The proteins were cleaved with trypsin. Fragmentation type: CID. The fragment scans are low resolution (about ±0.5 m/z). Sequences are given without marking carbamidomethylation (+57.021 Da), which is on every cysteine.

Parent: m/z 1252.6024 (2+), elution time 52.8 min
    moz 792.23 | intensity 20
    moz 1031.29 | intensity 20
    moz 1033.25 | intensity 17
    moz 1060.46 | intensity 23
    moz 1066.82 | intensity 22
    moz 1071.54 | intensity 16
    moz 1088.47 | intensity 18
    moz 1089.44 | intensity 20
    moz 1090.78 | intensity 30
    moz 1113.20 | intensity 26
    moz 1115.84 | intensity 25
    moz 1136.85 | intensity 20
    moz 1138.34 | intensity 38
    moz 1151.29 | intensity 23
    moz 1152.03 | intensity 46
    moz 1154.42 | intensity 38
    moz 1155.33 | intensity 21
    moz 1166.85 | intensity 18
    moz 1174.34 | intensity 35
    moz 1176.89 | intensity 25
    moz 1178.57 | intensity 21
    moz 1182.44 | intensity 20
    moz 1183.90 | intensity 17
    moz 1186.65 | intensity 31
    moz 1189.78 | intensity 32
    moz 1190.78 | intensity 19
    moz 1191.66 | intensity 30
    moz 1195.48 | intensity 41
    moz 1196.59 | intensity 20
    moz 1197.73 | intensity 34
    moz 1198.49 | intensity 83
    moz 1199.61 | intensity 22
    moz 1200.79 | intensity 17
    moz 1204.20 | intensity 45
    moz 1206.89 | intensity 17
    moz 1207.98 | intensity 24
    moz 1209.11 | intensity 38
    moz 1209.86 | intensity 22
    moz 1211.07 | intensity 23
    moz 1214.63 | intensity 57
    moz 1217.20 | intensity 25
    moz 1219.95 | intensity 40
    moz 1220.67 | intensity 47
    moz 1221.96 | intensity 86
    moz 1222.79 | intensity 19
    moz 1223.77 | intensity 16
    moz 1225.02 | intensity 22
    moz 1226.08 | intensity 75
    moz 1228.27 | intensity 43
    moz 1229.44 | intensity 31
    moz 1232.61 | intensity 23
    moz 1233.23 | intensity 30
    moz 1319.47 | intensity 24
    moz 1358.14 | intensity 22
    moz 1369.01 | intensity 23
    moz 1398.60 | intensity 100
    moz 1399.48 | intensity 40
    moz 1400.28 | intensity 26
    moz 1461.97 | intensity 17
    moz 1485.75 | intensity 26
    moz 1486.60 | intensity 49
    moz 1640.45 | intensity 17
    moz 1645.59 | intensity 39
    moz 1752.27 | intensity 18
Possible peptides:
1. GSSAVTNELCSPPGSSNVAGTSLSPK [90%]
PTMs: only the fixed ones | Elemental formula: C102H170N30O41S | Theoretical neutral mass: 2503.1860 Da | Error: +1.7 ppm | Matched intensity: 17%
Annotation: 1060.46 y11, 1204.20 y13, 1398.60 y15, 1485.75 y16, 1136.85 y23++, 1088.47 b11-H2O, 1089.44 b11-NH3, 1645.59 y17 or b17, 1399.48 y15 M+1